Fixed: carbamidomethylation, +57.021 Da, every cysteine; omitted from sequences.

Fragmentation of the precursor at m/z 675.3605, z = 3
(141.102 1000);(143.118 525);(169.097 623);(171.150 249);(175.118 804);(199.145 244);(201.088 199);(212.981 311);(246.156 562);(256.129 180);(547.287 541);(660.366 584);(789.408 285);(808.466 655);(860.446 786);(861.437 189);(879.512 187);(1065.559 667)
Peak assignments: 175.118 y1 | 246.156 y2 | 547.287 y5 | 660.366 y6 | 789.408 y7 | 860.446 y8 | 199.145 b2 | 808.466 b8 | 879.512 b9 | 1065.559 b11 | 171.150 a2 | 141.102 int AP-CO | 169.097 int AP | 201.088 int AE
What it could be:
- VVVRAPADAEGVAELTAEAR (prob. 90%)
Calculated monoisotopic mass: 2023.0698 Da
Mass error: -5.0 ppm
Share of listed intensity explained: 86%
Bonds covered: 10 of 19
Precursor neutral mass: 2023.060 Da
Residues the ladder does not order: V3-D8, E10-G11, T16-E18

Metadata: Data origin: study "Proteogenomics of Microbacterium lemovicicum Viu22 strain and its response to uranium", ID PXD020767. Sample: Microbacterium sp. LEw-1055. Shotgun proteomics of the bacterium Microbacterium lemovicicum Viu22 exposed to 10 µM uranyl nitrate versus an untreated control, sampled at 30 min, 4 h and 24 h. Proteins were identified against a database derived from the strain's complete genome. Conditions of this sample: strain: Viu22. Enzymatic digestion was performed using trypsin. For these measurements the instrument was Q Exactive HF.